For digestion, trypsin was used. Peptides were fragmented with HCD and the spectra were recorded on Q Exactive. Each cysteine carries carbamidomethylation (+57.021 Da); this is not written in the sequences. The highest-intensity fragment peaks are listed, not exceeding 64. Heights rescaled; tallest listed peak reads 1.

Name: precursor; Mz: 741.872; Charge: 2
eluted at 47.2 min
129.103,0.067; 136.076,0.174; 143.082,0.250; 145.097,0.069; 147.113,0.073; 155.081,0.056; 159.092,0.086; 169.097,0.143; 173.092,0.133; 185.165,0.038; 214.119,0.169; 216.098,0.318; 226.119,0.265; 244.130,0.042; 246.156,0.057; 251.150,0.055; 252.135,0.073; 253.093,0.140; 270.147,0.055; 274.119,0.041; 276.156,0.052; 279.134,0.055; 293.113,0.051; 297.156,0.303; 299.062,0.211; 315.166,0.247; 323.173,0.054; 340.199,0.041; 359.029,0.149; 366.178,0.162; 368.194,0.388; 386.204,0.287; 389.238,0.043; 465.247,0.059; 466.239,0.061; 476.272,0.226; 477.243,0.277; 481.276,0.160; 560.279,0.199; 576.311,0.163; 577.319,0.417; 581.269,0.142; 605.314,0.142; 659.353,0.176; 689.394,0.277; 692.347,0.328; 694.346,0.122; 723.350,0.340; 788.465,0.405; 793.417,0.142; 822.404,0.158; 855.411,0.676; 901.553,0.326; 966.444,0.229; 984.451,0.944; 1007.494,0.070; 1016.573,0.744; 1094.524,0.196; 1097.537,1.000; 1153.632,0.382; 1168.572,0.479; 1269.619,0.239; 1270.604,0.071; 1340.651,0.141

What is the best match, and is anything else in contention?
AAATAIEYSESLEK
Match confidence: very high, 99%

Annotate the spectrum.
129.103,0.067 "y1-H2O"; 136.076,0.174 "imm(Y)"; 143.082,0.250 "b2"; 145.097,0.069 "AT-CO internal"; 147.113,0.073 "y1"; 155.081,0.056 "AT-H2O internal"; 159.092,0.086 "unassigned"; 169.097,0.143 "unassigned"; 173.092,0.133 "AT internal"; 185.165,0.038 "unassigned"; 214.119,0.169 "b3"; 216.098,0.318 "unassigned"; 226.119,0.265 "AAT-H2O internal"; 244.130,0.042 "AAT internal"; 246.156,0.057 "unassigned"; 251.150,0.055 "unassigned"; 252.135,0.073 "unassigned"; 253.093,0.140 "unassigned"; 270.147,0.055 "unassigned"; 274.119,0.041 "unassigned"; 276.156,0.052 "y2"; 279.134,0.055 "unassigned"; 293.113,0.051 "EY internal"; 297.156,0.303 "b4-H2O"; 299.062,0.211 "unassigned"; 315.166,0.247 "b4"; 323.173,0.054 "unassigned"; 340.199,0.041 "unassigned"; 359.029,0.149 "unassigned"; 366.178,0.162 "unassigned"; 368.194,0.388 "b5-H2O"; 386.204,0.287 "b5"; 389.238,0.043 "y3"; 465.247,0.059 "unassigned"; 466.239,0.061 "unassigned"; 476.272,0.226 "y4"; 477.243,0.277 "unassigned"; 481.276,0.160 "b6-H2O"; 560.279,0.199 "unassigned"; 576.311,0.163 "unassigned"; 577.319,0.417 "unassigned"; 581.269,0.142 "unassigned"; 605.314,0.142 "y5"; 659.353,0.176 "unassigned"; 689.394,0.277 "unassigned"; 692.347,0.328 "y6"; 694.346,0.122 "unassigned"; 723.350,0.340 "unassigned"; 788.465,0.405 "unassigned"; 793.417,0.142 "unassigned"; 822.404,0.158 "unassigned"; 855.411,0.676 "y7"; 901.553,0.326 "unassigned"; 966.444,0.229 "y8-H2O"; 984.451,0.944 "y8"; 1007.494,0.070 "unassigned"; 1016.573,0.744 "unassigned"; 1094.524,0.196 "unassigned"; 1097.537,1.000 "y9"; 1153.632,0.382 "unassigned"; 1168.572,0.479 "y10"; 1269.619,0.239 "y11"; 1270.604,0.071 "unassigned"; 1340.651,0.141 "y12"

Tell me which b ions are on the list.
b2, b3, b4 and b5.

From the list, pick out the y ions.
y1, y2, y3, y4, y5, y6, y7, y8, y9, y10, y11 and y12.

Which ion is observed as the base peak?
That's y9 at m/z 1097.537, in other words the last 9 residues (IEYSESLEK), charge 1+.